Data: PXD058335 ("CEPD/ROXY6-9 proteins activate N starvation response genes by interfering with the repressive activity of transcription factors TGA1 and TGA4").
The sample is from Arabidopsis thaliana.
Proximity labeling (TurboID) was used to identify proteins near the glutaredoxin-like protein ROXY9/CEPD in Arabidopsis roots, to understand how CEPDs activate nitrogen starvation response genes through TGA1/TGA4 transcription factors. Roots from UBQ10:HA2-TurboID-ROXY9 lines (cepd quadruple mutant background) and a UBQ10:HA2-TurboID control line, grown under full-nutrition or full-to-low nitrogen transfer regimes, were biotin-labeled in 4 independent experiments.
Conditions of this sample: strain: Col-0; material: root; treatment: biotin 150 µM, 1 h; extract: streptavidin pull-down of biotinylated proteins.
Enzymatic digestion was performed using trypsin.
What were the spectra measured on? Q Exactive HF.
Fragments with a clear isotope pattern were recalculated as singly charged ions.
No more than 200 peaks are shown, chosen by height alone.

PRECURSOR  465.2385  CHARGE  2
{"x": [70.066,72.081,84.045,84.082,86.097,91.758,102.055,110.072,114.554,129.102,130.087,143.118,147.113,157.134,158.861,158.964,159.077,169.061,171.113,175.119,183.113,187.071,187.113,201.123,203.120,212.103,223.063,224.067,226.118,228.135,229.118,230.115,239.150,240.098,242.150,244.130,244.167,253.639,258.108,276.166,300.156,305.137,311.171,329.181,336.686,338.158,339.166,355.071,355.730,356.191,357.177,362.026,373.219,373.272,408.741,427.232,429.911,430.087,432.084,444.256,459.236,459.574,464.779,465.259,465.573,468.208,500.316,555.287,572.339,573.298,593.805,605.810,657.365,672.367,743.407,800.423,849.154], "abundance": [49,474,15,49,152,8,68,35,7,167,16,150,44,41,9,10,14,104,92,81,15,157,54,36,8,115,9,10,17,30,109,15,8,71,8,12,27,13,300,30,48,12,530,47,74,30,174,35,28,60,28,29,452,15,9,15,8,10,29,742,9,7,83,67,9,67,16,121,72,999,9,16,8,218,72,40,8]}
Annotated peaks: y(1)+ (175.119) | y(2)+ (276.166) | y(3)+ (373.219) | y(4)+ (444.256) | y(5)+ (573.298) | y(6)+ (672.367) | y(6)++ (336.686) | y(7)+ (743.407) | y(8)+ (800.423) | b(2)+ (187.071) | b(3)+ (258.108) | b(4)+ (357.177) | y(3)-NH3+ (356.191) | y(4)-NH3+ (427.232) | y(5)-H2O+ (555.287) | b(2)-H2O+ (169.061) | b(3)-H2O+ (240.098) | b(4)-H2O+ (339.166) | b(5)-H2O+ (468.208) | a(1)+ (102.055) | a(2)+ (159.077) | a(3)+ (230.115) | a(4)+ (329.181) | internal AV-CO (143.118) | internal AV (171.113) | internal VE-CO (201.123) | internal GAV (228.135) | internal VE (229.118) | internal AVE (300.156) | imm P (70.066) | imm V (72.081) | imm E-H2O (84.045)
Call: EGAVEAPTR
ID confidence: 99%
Calculated mass: 928.4614 Da | Mass error: +1.1 ppm | Matched intensity: 73% | Bond coverage: 8 of 8 | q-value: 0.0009